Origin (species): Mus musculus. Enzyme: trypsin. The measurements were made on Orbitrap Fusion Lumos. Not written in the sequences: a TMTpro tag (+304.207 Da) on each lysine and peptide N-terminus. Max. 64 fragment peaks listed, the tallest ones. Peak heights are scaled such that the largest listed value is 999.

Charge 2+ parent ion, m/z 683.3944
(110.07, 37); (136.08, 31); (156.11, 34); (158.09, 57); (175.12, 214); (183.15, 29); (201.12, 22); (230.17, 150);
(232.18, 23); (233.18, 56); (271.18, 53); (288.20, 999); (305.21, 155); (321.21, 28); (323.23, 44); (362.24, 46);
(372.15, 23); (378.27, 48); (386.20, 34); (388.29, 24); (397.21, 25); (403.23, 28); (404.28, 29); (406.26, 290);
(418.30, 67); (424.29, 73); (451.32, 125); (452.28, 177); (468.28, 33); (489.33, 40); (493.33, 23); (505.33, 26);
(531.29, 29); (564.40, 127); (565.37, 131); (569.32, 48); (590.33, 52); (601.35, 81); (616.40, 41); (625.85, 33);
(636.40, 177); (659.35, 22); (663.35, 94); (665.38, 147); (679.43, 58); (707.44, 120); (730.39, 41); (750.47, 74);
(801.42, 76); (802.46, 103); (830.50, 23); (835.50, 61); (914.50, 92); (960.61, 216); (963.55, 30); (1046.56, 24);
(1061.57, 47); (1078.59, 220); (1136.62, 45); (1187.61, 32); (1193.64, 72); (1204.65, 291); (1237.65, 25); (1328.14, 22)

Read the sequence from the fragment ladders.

The precursor ion at m/z 683.3944 carries charge 2+, so its neutral mass is 1364.774 Da.

With water plus a proton (19.018) as the starting point, the y ladder from the C-terminus reads:
y1 175.12: +156.10 = R
y2 288.20: +113.08 = L/I
y3 403.23: +115.03 = D
y4 531.29: +128.06 = Q
y5 659.35: +128.06 = Q
y6 730.39: +71.04 = A
y7 801.42: +71.03 = A
y8 914.50: +113.08 = L/I
Subtract the last y ion from the whole peptide (MH+): 451.28 = F with the terminal +304.21

b series read N-terminus first; origin at a proton (1.007):
b1 452.28: +451.27 = F with the terminal +304.21
b2 565.37: +113.09 = L/I
b3 636.40: +71.03 = A
b4 707.44: +71.04 = A
b5 835.50: +128.06 = Q
b6 963.55: +128.05 = Q
b7 1078.59: +115.04 = D
From the last b ion to the whole peptide (MH+ - H2O): 269.18 = maybe L/I + R; order not shown

Matched peptide: FLAAQQDLR. Calculated mass: 1364.774 Da. The steps do not tell L from I, so the letters chosen there are not shown by the ladders.

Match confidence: 99%
Explained peaks: y1 +R at 175.12; y2 +L at 288.20; y3 +D at 403.23; y4 +Q at 531.29; y5 +Q at 659.35; y6 +A at 730.39; y7 +A at 801.42; y8 +L at 914.50; b1 +F at 452.28; b2 +L at 565.37; b3 +A at 636.40; b4 +A at 707.44; b5 +Q at 835.50; b6 +Q at 963.55; b7 +D at 1078.59; y1-17 at 158.09; y2-17 at 271.18; y3-17 at 386.20; b7-17 at 1061.57; a1 at 424.29; QQD internal at 372.15; tag ion at 305.21